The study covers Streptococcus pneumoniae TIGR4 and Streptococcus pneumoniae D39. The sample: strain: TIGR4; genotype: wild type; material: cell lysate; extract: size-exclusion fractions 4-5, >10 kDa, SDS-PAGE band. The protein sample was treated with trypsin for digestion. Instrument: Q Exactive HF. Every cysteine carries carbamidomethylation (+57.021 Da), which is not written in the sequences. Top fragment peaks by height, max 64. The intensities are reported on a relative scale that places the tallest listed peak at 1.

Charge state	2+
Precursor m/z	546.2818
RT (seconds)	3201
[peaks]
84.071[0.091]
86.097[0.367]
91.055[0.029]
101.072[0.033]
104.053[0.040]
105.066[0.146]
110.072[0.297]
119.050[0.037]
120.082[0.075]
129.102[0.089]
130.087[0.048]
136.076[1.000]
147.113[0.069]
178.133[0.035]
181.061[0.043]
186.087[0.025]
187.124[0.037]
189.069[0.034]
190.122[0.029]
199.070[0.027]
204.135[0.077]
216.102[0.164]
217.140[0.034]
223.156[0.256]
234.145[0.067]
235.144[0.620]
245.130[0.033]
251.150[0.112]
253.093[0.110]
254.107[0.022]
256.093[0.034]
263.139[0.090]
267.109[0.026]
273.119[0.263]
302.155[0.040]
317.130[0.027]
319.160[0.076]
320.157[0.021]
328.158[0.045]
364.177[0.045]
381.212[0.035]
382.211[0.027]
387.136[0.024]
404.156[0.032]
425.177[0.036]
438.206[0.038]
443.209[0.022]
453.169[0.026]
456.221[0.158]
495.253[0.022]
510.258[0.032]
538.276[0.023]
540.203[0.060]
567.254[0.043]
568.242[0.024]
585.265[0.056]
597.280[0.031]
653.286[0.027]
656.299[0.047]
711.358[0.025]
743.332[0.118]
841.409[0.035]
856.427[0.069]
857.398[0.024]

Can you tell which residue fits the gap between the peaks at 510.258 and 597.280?
Observed difference: 87.022. Matching residue: serine (S). Residue mass: 87.032.

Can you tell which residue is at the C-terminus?
Lysine [K].

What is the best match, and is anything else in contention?
HIMLSEFSK, 99%

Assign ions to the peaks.
86.097 (Imm-L/I) | 110.072 (Imm-H) | 223.156 (a2) | 251.150 (b2) | 129.102 (y1-H2O) | 120.082 (Imm-F) | 147.113 (y1) | 234.145 (y2) | 130.087 (y1-NH3) | 364.177 (b3-H2O) | 104.053 (Imm-M) | 841.409 (y7) | 381.212 (y3) | 510.258 (y4) | 597.280 (y5) | 711.358 (b6)
Probably co-isolated: YVSQGMILSAEHDGK, 3+, precursor 545.60. Ions: 204.135 (y2) | 263.139 (b2) | 319.160 (y3) | 456.221 (y4) | 585.265 (y5) | 656.299 (y6) | 743.332 (y7)